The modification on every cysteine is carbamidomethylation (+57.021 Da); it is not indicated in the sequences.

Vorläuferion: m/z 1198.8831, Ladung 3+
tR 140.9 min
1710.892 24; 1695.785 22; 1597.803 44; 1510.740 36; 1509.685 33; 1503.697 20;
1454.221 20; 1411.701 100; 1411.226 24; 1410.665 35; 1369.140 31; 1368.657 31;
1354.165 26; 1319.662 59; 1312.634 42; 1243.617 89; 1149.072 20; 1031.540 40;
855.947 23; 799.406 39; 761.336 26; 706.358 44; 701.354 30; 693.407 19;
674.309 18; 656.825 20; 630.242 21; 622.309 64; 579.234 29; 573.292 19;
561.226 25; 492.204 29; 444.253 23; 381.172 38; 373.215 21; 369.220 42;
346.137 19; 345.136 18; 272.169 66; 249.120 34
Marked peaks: 272.169 y2, 373.215 y3, 444.253 y4, 573.292 y5, 701.354 y6, 1031.540 y9, 1243.617 y11, 622.309 y11++, 1509.685 y13, 1695.785 y15, 1368.657 y25++, 249.120 b2, 492.204 b4, 579.234 b5, 1312.634 y12-H3PO4, 656.825 y12-H3PO4++, 1411.701 y13-H3PO4, 706.358 y13-H3PO4++, 1597.803 y15-H3PO4, 799.406 y15-H3PO4++, 1710.892 y16-H3PO4, 855.947 y16-H3PO4++, 1149.072 y22-H3PO4++, 1319.662 y25-H3PO4++, 346.137 b3-H2O, 561.226 b5-H2O, 674.309 b6-H2O, 761.336 b7-H3PO4, 345.136 internal TDQ
Match: FTDQSLS(ph)PEDAESLSVLSVVS(ph)PDTTKQEATPR - more likely than not; FTDQSLSPEDAES(ph)LSVLSVVS(ph)PDTTKQEATPR - less likely; FTDQSLSPEDAESLS(ph)VLSVVS(ph)PDTTKQEATPR - less likely
The doubt is over which residue is modified.
Measured neutral mass: 3593.627 Da

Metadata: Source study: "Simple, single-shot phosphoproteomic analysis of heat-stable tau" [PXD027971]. Species listed for the study: Macaca mulatta and Rattus norvegicus. The digestion used trypsin. Acquisition was done on Q Exactive.